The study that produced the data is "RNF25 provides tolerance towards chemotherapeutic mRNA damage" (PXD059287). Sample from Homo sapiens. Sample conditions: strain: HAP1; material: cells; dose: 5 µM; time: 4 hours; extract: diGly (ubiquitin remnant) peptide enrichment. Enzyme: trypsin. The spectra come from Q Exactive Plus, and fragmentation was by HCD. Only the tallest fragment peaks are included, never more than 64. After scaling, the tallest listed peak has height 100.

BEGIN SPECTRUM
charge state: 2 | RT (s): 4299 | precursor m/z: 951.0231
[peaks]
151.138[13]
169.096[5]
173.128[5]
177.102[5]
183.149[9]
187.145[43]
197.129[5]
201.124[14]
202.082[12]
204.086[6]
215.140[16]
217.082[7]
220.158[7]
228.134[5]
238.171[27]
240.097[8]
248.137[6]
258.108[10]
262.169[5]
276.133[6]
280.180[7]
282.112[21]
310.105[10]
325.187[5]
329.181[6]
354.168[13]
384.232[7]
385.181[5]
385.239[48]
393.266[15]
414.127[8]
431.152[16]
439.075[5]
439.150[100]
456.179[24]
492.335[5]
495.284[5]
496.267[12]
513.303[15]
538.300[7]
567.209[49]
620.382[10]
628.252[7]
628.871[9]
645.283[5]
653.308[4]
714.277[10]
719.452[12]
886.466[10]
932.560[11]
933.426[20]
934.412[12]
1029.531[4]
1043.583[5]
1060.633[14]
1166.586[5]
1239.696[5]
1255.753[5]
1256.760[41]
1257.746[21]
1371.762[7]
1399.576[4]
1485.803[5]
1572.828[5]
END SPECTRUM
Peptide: TLNSNDPVQNVVQVLEK[+4.0251]
Estimated confidence: 0.99
Other candidates: none in contention
Mods: a SILAC label on K17; Calculated mass: 1900.0204 Da; Cleavages seen: 13 of 16; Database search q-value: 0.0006; Species: Homo sapiens
Peak labels:
151.138,y1
187.145,a2
197.129,b2-H2O
215.140,b2
262.169,y2-H2O
280.180,y2
325.187,int. PVQ
329.181,b3
393.266,y3
431.152,int. NSND
492.335,y4
538.300,int. PVQNV
620.382,y5
628.252,b6-NH3
628.871,y11++
645.283,b6
719.452,y6
932.560,y8
1043.583,y9-NH3
1060.633,y9
1256.760,y11
1371.762,y12
1485.803,y13
1572.828,y14